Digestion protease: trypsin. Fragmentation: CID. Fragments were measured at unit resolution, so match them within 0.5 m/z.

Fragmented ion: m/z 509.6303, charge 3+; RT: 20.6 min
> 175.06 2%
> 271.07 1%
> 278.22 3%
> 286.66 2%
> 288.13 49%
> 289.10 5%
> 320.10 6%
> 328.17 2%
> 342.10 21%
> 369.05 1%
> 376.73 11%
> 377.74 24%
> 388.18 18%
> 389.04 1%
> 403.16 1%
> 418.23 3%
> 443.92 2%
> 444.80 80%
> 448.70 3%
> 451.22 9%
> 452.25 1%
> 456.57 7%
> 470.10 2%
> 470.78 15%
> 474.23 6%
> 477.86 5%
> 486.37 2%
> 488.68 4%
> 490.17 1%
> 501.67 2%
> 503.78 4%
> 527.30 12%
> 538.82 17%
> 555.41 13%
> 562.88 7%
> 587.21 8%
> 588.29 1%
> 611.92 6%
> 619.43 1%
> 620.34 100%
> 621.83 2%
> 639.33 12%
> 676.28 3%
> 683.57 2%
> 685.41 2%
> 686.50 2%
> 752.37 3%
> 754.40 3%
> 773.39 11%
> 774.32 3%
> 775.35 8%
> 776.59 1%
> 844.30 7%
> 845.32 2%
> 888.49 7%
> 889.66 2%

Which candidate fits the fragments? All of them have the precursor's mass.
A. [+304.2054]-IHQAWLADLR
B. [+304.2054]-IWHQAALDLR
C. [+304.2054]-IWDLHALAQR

A ([+304.2054]-IHQAWLADLR).

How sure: 0.99
Peak assignments: b2++ (278.22), y2 (288.13), b3++ (342.10), b4++ (377.74), b1 (418.23), b5++ (470.78), y4 (474.23), y8-H2O++ (477.86), precursor-H2O+++ (503.78), b6++ or a2 (527.30), y9++ or b2 (555.41), b7++ (562.88), y5 (587.21), y5 iso1 (588.29), b8++ (620.34), b4 (754.40), y6 (773.39), y6 iso1 (774.32), y7 (844.30), y7 iso1 (845.32)